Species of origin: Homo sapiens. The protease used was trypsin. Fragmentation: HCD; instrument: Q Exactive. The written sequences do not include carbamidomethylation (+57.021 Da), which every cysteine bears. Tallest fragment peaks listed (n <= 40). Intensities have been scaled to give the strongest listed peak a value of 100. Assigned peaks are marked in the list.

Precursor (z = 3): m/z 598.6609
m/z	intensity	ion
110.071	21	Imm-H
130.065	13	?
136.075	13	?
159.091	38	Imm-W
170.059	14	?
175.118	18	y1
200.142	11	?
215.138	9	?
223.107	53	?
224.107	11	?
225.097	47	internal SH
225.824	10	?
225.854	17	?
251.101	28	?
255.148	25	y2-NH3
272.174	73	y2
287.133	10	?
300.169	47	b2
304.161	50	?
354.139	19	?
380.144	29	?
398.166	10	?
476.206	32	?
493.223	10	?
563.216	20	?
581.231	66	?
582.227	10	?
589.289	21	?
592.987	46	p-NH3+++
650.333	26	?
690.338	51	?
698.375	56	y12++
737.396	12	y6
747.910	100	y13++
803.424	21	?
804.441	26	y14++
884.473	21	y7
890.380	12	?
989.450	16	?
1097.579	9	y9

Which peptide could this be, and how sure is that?
WLVGLQNVFSHQLPR
Assignment confidence: 99%
Other contenders: nothing close